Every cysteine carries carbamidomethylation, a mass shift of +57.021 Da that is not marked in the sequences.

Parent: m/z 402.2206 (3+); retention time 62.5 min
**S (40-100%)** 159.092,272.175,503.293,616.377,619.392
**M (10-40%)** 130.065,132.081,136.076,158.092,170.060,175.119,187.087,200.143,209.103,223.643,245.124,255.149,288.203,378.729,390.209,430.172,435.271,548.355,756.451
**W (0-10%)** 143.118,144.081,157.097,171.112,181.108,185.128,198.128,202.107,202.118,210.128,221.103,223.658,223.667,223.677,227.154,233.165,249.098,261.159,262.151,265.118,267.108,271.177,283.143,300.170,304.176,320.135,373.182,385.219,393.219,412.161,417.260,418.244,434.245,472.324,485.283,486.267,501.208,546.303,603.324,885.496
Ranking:
1) GVYEHAIFLR [99%]
Modifications: none; Calculated monoisotopic mass: 1203.6400 Da; Precursor error: -0.1 ppm; Bond coverage: 8 of 9; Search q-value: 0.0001; Precursor neutral mass: 1203.640 Da
Fragment assignments: 136.076 = Imm-Y, 157.097 = b2, 158.092 = y1-NH3, 175.119 = y1, 271.177 = y2-NH3, 288.203 = y2, 378.729 = y6++, 412.161 = int(YEH-H2O), 417.260 = y3-H2O, 418.244 = y3-NH3, 430.172 = int(YEH), 434.245 = y7-H2O++, 435.271 = y3, 501.208 = int(YEHA), 548.355 = y4, 619.392 = y5, 756.451 = y6, 885.496 = y7

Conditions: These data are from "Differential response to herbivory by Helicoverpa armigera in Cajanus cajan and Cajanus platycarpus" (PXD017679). The sample comes from Cajanus cajan. Experimental condition: material: leaf. Protein cleavage by trypsin. Mass spectrometer: Q Exactive HF.